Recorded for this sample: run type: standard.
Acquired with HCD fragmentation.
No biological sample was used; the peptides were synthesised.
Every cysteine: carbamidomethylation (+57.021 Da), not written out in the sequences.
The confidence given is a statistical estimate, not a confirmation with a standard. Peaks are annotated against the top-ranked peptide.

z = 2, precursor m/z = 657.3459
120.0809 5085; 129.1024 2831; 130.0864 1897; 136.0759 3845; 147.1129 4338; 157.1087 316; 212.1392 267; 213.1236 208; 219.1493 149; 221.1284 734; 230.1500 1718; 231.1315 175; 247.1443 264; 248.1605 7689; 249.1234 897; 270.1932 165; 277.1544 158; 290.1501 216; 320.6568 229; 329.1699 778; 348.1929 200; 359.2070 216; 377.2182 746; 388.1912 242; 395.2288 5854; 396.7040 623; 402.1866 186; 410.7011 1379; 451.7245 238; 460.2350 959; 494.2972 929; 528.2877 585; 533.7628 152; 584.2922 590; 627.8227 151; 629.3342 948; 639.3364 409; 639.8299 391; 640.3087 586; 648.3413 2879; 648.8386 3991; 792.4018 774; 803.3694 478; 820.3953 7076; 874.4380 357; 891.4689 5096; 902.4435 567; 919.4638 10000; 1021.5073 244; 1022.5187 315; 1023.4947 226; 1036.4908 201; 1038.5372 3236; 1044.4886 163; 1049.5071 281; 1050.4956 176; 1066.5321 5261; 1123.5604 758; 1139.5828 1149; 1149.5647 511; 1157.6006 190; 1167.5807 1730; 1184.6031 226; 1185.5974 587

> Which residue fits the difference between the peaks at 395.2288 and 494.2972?
That is a gap of 99.0684, so it matches valine (V) (residue mass 99.0684).

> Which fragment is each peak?
mz,ion
147.1129,y1+
248.1605,y2+
395.2288,y3+
494.2972,y4+
270.1932,b2+
528.2877,b5+
329.1699,b6++
820.3953,b7+
410.7011,b7++
919.4638,b8+
460.2350,b8++
1066.5321,b9+
1167.5807,b10+
584.2922,b10++
129.1024,y1-H2O+
130.0864,y1-NH3+
230.1500,y2-H2O+
231.1315,y2-NH3+
377.2182,y3-H2O+
1139.5828,y10-H2O+
640.3087,b6-NH3+
320.6568,b6-NH3++
803.3694,b7-NH3+
402.1866,b7-NH3++
902.4435,b8-NH3+
451.7245,b8-NH3++
1049.5071,b9-NH3+
1149.5647,b10-H2O+
792.4018,a7+
891.4689,a8+
1038.5372,a9+
648.3413,prec-H2O++
648.8386,prec-NH3++
219.1493,int(VF-CO)
221.1284,int(FT-CO)
247.1443,int(VF)
249.1234,int(FT)
348.1929,int(VFT)
120.0809,imm(F)
136.0759,imm(Y)

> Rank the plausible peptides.
RLSGNEYVFTK
Assignment confidence: 99%
Other candidates: none

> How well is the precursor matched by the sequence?
The m/z should be 657.3461 in theory, so the error is -0.2 ppm.

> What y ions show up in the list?
y1, y2, y3 and y4.